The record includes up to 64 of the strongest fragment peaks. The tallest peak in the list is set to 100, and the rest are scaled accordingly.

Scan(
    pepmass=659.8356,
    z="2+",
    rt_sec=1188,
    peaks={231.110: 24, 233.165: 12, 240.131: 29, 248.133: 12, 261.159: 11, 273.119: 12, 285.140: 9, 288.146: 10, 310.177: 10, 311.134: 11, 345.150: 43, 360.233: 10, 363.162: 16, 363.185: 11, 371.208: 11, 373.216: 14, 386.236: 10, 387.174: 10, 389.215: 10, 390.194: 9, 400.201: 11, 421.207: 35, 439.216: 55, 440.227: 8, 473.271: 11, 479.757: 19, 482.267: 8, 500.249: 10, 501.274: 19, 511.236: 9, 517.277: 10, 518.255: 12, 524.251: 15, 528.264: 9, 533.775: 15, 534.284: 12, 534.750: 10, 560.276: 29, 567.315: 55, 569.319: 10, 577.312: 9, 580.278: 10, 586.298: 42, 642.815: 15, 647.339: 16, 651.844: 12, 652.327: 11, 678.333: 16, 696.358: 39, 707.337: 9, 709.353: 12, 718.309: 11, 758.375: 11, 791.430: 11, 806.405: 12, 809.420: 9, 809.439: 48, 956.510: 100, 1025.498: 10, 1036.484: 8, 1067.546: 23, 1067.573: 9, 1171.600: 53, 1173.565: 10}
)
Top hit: FSQFLEKEYK (0.99)
PTMs: none; Elemental formula: C63H91N13O18; Mass error: -2.9 ppm; Matched intensity: 45%; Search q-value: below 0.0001; Protein's organism: Mus musculus
Identified fragments: 233.165 [internal FL-28]; 261.159 [internal FL]; 310.177 [y2]; 363.162 [b3]; 389.215 [internal QFL]; 421.207 [y3-18]; 439.216 [y3]; 567.315 [y4]; 586.298 [y9(2+)]; 696.358 [y5]; 791.430 [y6-18]; 809.439 [y6]; 956.510 [y7]; 1067.546 [y8-17]; 1171.600 [y9]

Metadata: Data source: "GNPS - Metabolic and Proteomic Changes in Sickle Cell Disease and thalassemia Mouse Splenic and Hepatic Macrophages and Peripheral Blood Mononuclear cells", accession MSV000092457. The sample was obtained from Mus musculus. The sample: material: spleen macrophages; health: beta-thalassemia; genotype: Hbbth3/+ (heterozygous beta1/beta2 globin deletion). Cleavage enzyme: trypsin. MS/MS acquired on timsTOF Pro 2.